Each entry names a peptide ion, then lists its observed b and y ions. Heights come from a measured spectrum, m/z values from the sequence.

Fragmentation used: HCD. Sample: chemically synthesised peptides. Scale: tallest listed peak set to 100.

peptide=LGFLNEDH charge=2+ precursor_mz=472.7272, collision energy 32
-----
156.08   72.02 (y1)
171.11   25.00 (b2)
271.10   56.98 (y2)
314.14   2.00 (y5++)
318.18   27.00 (b3)
387.67   6.00 (y6++)
400.15   27.00 (y3)
514.19   93.99 (y4)
627.27   79.98 (y5)
774.34   32.01 (y6)
831.36   100.00 (y7)
-----

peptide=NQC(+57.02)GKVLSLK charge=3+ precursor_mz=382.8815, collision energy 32
-----
147.11   91.02 (y1)
174.12   3.00 (y3++)
230.66   7.00 (y4++)
243.11   7.00 (b2)
260.20   35.01 (y2)
280.19   2.00 (y5++)
344.24   4.00 (y6++)
347.23   100.00 (y3)
372.75   23.00 (y7++)
403.14   2.00 (b3)
452.77   28.00 (y8++)
460.16   2.00 (b4)
460.31   64.99 (y4)
559.38   35.01 (y5)
687.32   1.00 (b6)
687.48   3.00 (y6)
744.50   6.00 (y7)
904.53   1.00 (y8)
-----

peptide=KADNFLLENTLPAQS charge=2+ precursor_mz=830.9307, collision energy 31
-----
106.05   2.00 (y1)
234.11   29.00 (y2)
305.15   7.00 (y3)
315.17   4.00 (b3)
402.20   100.00 (y4)
429.21   1.00 (b4)
515.28   4.00 (y5)
573.79   5.00 (b10++)
576.28   3.00 (b5)
616.33   2.00 (y6)
689.36   8.00 (b6)
802.45   12.00 (b7)
931.49   9.00 (b8)
1045.53   5.00 (b9)
1146.58   9.00 (b10)
1232.65   4.00 (y11)
1259.66   27.00 (b11)
1427.75   4.00 (b13)
-----

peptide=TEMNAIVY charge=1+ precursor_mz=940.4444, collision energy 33
-----
231.10   46.00 (b2)
281.15   7.00 (y2)
362.14   16.00 (b3)
476.18   18.01 (b4)
547.22   100.00 (b5)
660.30   18.99 (b6)
-----

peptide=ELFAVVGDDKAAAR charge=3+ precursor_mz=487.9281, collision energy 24
-----
243.13   15.00 (b2)
316.18   7.00 (y6++)
317.19   2.00 (y3)
373.69   2.00 (y7++)
388.23   3.00 (y4)
390.20   2.00 (b3)
402.20   41.99 (y8++)
451.74   100.00 (y9++)
461.24   1.00 (b4)
501.27   68.02 (y10++)
516.33   1.00 (y5)
536.79   60.01 (y11++)
610.33   50.00 (y12++)
666.87   1.00 (y13++)
803.40   4.00 (y8)
902.47   2.00 (y9)
-----

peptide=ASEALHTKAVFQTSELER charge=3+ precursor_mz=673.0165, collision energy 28
-----
159.08   16.66 (b2)
175.12   27.78 (y1)
288.12   16.66 (b3)
359.16   22.22 (b4)
417.25   11.11 (y3)
455.24   11.11 (b9++)
504.78   11.11 (b10++)
505.25   11.11 (y8++)
546.29   16.66 (y4)
578.31   11.11 (b11++)
633.32   50.00 (y5)
642.34   16.66 (b12++)
654.35   22.22 (y11++)
692.86   5.55 (b13++)
704.88   22.22 (y12++)
710.35   11.11 (b7)
734.37   100.00 (y6)
773.40   50.00 (y13++)
829.95   16.66 (y14++)
838.44   11.11 (b8)
862.43   55.57 (y7)
865.47   22.22 (y15++)
909.48   11.11 (b9)
921.97   5.55 (b17++)
929.99   11.11 (y16++)
1008.55   16.66 (b10)
1009.49   55.57 (y8)
1108.56   11.11 (y9)
1155.62   5.55 (b11)
1179.60   11.11 (y10)
1307.70   5.55 (y11)
-----

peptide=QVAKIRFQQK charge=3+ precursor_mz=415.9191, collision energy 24
-----
410.25   100.00 (y6++)
474.29   1.00 (y7++)
509.81   11.00 (y8++)
550.32   1.00 (b9++)
559.35   3.00 (y9++)
-----

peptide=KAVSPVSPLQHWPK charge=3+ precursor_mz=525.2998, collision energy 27
-----
147.11   7.00 (y1)
200.14   5.00 (b2)
242.15   15.00 (b5++)
244.17   31.01 (y2)
284.16   15.00 (y4++)
291.68   2.00 (b6++)
299.21   7.00 (b3)
335.20   13.00 (b7++)
348.18   2.00 (y5++)
383.73   7.00 (b8++)
386.24   18.99 (b4)
404.73   2.00 (y6++)
430.24   25.00 (y3)
453.25   100.00 (y7++)
483.29   25.00 (b5)
496.77   62.01 (y8++)
567.30   16.00 (y4)
572.83   14.00 (b11++)
582.36   42.99 (b6)
594.83   60.01 (y10++)
638.35   56.01 (y11++)
665.87   12.00 (b12++)
669.39   39.99 (b7)
687.88   28.00 (y12++)
695.36   28.00 (y5)
714.39   6.00 (b13++)
723.40   52.00 (y13++)
808.45   15.00 (y6)
879.53   8.00 (b9)
905.50   68.02 (y7)
992.53   36.01 (y8)
1007.59   6.00 (b10)
1091.60   2.00 (y9)
1188.65   4.00 (y10)
1275.68   1.00 (y11)
-----